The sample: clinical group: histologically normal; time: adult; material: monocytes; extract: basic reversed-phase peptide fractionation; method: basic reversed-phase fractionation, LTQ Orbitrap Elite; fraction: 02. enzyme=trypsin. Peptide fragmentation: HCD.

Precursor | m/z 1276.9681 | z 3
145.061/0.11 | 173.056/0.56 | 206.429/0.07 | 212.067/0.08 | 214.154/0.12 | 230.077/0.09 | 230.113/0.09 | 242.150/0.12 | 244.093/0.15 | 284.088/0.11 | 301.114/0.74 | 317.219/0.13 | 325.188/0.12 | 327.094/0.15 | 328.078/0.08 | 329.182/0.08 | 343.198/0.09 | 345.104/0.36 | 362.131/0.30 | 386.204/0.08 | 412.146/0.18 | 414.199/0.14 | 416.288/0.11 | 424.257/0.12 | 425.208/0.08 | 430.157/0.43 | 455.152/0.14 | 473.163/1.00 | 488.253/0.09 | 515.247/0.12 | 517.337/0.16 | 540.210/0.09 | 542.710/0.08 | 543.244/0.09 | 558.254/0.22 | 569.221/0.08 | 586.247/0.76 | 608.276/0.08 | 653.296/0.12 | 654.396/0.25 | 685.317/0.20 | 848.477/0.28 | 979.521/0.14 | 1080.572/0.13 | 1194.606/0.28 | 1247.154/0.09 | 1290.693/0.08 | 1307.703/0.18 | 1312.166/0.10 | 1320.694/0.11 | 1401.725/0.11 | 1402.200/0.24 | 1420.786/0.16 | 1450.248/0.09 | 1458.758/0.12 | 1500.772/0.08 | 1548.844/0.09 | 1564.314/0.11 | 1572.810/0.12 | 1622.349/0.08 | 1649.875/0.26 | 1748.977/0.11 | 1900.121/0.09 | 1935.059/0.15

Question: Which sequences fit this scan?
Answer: (carb)-EGDQIVGATIYFDNLQSGEVTQLLNTMGHHTVGLK
Posterior probability: 99%

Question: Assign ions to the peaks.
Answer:
ion	m/z
y3	317.219
y4	416.288
y5	517.337
y6	654.396
y8	848.477
y9	979.521
y10	1080.572
y11	1194.606
y12	1307.703
y13	1420.786
y14	1548.844
y15	1649.875
y16	1748.977
y25 2+	1401.725
y29 2+	1572.810
y30 2+	1622.349
b1	173.056
b2	230.077
b3	345.104
b4	473.163
b5	586.247
b6	685.317
b2-H2O	212.067
b3-H2O	327.094
b4-H2O	455.152
b5-NH3	569.221
a1	145.061
a5	558.254
int. QI-CO	214.154
int. TQ	230.113
int. QI	242.150
int. DQ	244.093
int. GDQ	301.114
int. TQL-H2O	325.188
int. LQS	329.182
int. TQL	343.198
int. LQSG	386.204
int. GDQI	414.199
int. YFDN	540.210

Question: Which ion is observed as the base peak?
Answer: m/z 473.163 is labelled b4, which refers to the first 4 residues (EGDQ), charge 1+.

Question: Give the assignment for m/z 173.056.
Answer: The signal at m/z 173.056 corresponds to b1, namely the first residue (E), charge 1+.

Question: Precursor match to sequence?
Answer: The error is +0.9 ppm relative to the theoretical m/z of 1276.9669.